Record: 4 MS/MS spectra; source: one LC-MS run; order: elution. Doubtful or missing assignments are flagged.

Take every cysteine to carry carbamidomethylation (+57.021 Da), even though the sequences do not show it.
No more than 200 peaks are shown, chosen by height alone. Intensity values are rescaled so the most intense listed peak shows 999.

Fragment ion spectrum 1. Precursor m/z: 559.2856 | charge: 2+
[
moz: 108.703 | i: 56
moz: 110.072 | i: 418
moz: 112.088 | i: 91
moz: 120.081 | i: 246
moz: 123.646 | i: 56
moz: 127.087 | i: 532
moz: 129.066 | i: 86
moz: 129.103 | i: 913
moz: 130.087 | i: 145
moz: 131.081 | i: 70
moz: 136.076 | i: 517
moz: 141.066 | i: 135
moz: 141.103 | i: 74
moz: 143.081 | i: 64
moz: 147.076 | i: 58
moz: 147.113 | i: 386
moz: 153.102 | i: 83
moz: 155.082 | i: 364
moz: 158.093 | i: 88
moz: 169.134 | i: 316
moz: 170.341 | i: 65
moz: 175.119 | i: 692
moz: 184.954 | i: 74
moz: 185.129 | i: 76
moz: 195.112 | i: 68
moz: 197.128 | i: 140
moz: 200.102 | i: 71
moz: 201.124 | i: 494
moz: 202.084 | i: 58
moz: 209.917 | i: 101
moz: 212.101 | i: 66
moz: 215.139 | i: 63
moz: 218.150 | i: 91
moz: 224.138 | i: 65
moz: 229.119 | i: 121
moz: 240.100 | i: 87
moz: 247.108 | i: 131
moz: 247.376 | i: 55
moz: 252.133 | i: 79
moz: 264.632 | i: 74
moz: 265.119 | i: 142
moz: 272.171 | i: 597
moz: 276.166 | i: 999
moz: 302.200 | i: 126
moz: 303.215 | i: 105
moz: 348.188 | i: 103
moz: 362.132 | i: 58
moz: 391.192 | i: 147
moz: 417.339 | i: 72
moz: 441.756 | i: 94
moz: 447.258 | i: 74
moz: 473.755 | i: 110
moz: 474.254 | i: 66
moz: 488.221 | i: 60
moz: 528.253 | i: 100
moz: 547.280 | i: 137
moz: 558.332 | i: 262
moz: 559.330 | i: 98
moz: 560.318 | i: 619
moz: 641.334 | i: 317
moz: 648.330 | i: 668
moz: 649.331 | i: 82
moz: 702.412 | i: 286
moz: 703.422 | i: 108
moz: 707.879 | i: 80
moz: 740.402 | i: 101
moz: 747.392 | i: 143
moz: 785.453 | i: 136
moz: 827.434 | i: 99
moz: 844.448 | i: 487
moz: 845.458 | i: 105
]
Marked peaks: y(1) +R 175.119; y(2) +T 276.166; y(3) +D 391.192; y(5) +GV 547.280; y(6) +T 648.330; y(7) +V 747.392; y(8) +P 844.448; y(1)-17 158.093; y(8)-17 827.434; b(2)-18 141.066; a(2) 131.081; immonium R-17 112.088; y(6) iso1 649.331; y(8) iso1 845.458
Possible identities: {"GTNPVTGVDTR with an M+1 precursor": "firm, 99%"}

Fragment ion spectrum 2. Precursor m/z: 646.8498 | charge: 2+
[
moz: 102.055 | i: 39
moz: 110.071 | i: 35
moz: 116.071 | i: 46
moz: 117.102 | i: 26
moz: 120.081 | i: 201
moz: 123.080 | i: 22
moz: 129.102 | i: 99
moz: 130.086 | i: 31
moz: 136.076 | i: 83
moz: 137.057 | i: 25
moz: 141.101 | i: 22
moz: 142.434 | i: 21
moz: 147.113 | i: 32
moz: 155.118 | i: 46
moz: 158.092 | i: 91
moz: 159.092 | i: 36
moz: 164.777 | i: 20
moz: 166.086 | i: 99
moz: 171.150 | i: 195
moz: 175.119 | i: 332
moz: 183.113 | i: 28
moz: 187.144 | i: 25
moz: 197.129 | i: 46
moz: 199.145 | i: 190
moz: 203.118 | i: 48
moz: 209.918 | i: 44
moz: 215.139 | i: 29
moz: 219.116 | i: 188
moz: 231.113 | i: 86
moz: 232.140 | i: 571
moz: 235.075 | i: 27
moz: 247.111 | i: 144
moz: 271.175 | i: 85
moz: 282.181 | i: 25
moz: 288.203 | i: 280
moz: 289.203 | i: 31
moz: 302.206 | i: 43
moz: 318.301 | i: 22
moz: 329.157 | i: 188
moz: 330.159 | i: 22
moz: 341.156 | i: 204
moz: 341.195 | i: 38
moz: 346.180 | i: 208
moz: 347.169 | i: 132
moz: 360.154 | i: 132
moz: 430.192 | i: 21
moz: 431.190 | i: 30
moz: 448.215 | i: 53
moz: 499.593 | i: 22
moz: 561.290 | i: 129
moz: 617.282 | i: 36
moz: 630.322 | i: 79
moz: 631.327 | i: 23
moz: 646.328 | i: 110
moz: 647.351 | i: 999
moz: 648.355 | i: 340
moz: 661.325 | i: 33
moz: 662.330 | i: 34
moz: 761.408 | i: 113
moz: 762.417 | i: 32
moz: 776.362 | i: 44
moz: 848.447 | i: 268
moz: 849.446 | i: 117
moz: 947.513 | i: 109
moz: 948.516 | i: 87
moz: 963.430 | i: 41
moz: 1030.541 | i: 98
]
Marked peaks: y(1) +R 175.119; y(2) +G 232.140; y(3) +N(+0.98) 347.169; y(4) +T 448.215; y(5) +L 561.290; y(7) +SI 761.408; y(8) +S 848.447; y(9) +V 947.513; b(2) +VV 199.145; b(3) +M(+15.99) 346.180; y(1)-17 158.092; y(3)-18 329.157; y(4)-17 431.190; b(3)-64 282.181; a(2) 171.150; int LT-28 187.144; int LT-18 197.129; int LT 215.139; int VM(+15.99)-28 219.116; int VM(+15.99) 247.111; y(3)-18 iso1 330.159; y(7) iso1 762.417; y(8) iso1 849.446; y(9) iso1 948.516
Possible identities: {"VVM(+15.99)VSSILTN(+0.98)GR": "firm, 99%"}

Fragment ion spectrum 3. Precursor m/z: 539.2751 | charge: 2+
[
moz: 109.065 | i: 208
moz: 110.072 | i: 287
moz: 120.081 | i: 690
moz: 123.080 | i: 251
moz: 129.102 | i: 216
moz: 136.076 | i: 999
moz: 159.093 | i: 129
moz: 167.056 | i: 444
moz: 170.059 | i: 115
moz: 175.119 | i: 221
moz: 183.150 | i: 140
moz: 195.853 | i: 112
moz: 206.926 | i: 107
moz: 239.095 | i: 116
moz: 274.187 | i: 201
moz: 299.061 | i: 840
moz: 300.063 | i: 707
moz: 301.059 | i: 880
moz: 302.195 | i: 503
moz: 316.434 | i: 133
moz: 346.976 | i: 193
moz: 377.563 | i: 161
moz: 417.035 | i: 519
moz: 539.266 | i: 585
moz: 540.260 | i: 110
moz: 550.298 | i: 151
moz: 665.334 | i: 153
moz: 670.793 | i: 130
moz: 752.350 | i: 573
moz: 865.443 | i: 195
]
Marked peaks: y(1) +R 175.119; y(2) +V 274.187; y(4) +FE 550.298; y(5) +D 665.334; y(6) +S 752.350; y(7) +L 865.443; immonium F 120.081
Possible identities: {"NPLSDFEVR with an M+1 precursor": "firm, 99%"}

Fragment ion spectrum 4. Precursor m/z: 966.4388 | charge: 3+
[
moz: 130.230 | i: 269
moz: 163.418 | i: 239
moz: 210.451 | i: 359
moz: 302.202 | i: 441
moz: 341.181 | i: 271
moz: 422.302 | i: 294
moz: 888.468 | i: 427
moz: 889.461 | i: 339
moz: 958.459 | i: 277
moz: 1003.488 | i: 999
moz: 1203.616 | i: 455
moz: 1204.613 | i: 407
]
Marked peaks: y(8) 888.468; y(9) +D 1003.488; y(11) +SI 1203.616; b(4)-18 341.181; y(11) iso1 1204.613
Possible identities: {"GTSIICHNESPDM(+15.99)YASIDAASHALYR with an M+2 precursor": "tentative, 50%", "GTSIICHN(+0.98)ESPDM(+15.99)YASIDAASHALYR with an M+1 precursor": "speculative, 10%", "something unlisted": "tentative, 40%"}

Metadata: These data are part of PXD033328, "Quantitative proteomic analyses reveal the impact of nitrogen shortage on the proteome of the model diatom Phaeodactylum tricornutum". Sample organism: Phaeodactylum tricornutum. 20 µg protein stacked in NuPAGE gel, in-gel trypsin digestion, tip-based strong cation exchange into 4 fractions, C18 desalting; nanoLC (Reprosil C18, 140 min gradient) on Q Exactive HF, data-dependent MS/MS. Sample conditions: strain: Pt1 CCMP2561; material: cells; time: 7 days. The proteins were cleaved with trypsin. Acquired on Q Exactive HF with HCD.